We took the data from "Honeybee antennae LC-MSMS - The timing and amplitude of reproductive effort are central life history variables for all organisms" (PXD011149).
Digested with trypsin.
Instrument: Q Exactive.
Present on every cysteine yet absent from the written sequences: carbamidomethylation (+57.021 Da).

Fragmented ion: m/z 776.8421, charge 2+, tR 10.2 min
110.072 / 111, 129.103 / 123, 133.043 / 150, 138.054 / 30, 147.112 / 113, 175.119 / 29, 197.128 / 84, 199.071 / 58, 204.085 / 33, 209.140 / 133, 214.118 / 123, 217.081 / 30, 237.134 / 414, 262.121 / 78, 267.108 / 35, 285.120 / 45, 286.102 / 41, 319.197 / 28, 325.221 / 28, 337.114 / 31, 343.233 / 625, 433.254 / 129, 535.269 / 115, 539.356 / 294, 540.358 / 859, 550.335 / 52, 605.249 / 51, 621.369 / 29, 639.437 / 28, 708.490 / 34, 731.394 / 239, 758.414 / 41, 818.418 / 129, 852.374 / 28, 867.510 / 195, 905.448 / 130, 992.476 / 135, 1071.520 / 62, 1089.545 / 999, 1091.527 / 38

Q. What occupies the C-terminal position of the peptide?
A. The residue is lysine (K).

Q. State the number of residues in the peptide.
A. Peptide length = 15 residues.

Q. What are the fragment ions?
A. 147.112 is y1 +K, 319.197 is y3 +TA, 535.269 is y5 +SE, 731.394 is y7 +PV, 818.418 is y8 +S, 905.448 is y9 +S, 992.476 is y10 +S, 1089.545 is y11 +P, 217.081 is b2 +ES, 129.103 is y1-18, 1071.520 is y11-18, 199.071 is b2-18, 286.102 is b3-18, 133.043 is immonium C(cam)

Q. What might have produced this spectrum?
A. ESSCPSSSPVSETAK
Estimated confidence: high, 99%

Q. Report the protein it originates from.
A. Uncharacterized protein LOC552101 isoform X1 (LOC552101, A0A7M7IEF4), residues 770 to 784.

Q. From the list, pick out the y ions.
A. y1, y3, y5, y7, y8, y9, y10 and y11.

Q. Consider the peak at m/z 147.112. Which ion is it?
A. For m/z 147.112, the assignment is y1: the last residue (K), charge 1+.